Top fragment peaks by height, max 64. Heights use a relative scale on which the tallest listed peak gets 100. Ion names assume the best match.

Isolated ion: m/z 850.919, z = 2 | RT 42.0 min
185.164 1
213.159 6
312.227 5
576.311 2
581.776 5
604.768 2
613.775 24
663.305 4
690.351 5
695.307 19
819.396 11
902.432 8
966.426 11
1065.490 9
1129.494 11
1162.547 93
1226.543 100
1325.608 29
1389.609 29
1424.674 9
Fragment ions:
  1226.54 y11
  1162.55 y11-CH4SO
  1389.61 y12
  1325.61 y12-CH4SO
  613.78 y11^2
  695.31 y12^2
  819.40 y8
  1129.49 y10
  966.43 y9
  1424.67 y13-CH4SO
  1065.49 y10-CH4SO
  902.43 y9-CH4SO
  213.16 b2
  690.35 y7
  312.23 b3
  581.78 y11-CH4SO^2
  663.31 y12-CH4SO^2
  576.31 y6
  604.77 y11-H2O^2
  185.16 a2
Proposed sequence: VLVYPYM(ox)ENGSVASR - 0.99
Modifications: oxidation on M7 | Chemical formula: C75H117N19O24S | Calculated monoisotopic mass: 1699.8240 Da

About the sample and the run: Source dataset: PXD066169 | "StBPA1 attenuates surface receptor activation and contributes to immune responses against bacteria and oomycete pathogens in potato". In terms of species, the sample is from Solanum tuberosum. Conditions of this sample: material: recombinant protein (GST-StBPA) in vitro kinase reaction; treatment: MBP-StBAK1 kinase domain. The proteins underwent trypsin digestion. Instrument for these spectra: Q Exactive.